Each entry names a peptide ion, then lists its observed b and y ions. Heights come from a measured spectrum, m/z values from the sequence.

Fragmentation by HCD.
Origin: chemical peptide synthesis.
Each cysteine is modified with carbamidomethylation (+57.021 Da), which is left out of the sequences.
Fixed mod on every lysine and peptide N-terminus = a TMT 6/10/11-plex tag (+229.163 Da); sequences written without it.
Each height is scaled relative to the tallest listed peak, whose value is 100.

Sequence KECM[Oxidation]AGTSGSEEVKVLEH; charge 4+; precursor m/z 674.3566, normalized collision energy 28
(156.077) 100 "y1"
(285.119) 28 "y2"
(294.218) 1 "b1^2"
(358.739) 4 "b2^2"
(398.203) 17 "y3"
(427.768) 4 "y5^2"
(438.754) 2 "b3^2"
(477.303) 7 "y6^2"
(497.272) 12 "y4"
(512.272) 3 "b4^2"
(534.284) 2 "y13^3"
(541.824) 3 "y7^2"
(547.791) 3 "b5^2"
(576.301) 4 "b6^2"
(626.825) 8 "b7^2"
(670.341) 43 "b8^2"
(698.852) 11 "b9^2"
(733.385) 60 "b14^3"
(742.368) 10 "b10^2"
(766.408) 58 "b15^3"
(800.923) 2 "y13^2"
(804.102) 50 "b16^3"
(806.889) 13 "b11^2"
(847.117) 88 "b17^3"
(854.530) 6 "y5"
(871.411) 14 "b12^2"
(953.598) 2 "y6"

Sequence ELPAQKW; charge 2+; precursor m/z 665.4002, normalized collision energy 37
(359.213) 100 "b1"
(429.755) 3 "y5^2"
(472.297) 59 "b2"
(562.355) 23 "y2"
(563.355) 19 "b6^2"
(569.350) 6 "b3"
(640.387) 12 "b4"
(690.414) 14 "y3"
(761.451) 10 "y4"
(768.445) 12 "b5"
(858.503) 75 "y5"
(971.588) 21 "y6"

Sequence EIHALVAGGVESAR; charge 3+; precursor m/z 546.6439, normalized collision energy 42
(175.119) 13 "y1"
(246.156) 2 "y2"
(305.182) 100 "b3^2"
(333.188) 8 "y3"
(340.700) 36 "b4^2"
(359.213) 16 "b1"
(397.242) 4 "b5^2"
(462.231) 3 "y4"
(472.297) 44 "b2"
(561.299) 1 "y5"
(609.356) 14 "b3"
(618.321) 3 "y6"
(675.342) 13 "y7"
(680.393) 8 "b4"
(746.379) 21 "y8"
(793.477) 1 "b5"
(845.448) 10 "y9"
(958.532) 3 "y10"

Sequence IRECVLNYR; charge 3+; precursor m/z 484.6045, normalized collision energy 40
(175.119) 92 "y1"
(250.181) 21 "b2^2"
(314.703) 12 "b3^2"
(338.182) 20 "y2"
(343.254) 28 "b1"
(394.718) 36 "b4^2"
(444.252) 31 "b5^2"
(452.225) 61 "y3"
(499.355) 2 "b2"
(500.794) 34 "b6^2"
(555.280) 5 "y8^2"
(557.816) 66 "b7^2"
(565.309) 100 "y4"
(628.398) 20 "b3"
(639.347) 18 "b8^2"
(664.378) 30 "y5"
(788.429) 5 "b4"
(824.408) 25 "y6"
(887.497) 11 "b5"
(953.451) 25 "y7"
(1000.581) 6 "b6"
(1114.624) 7 "b7"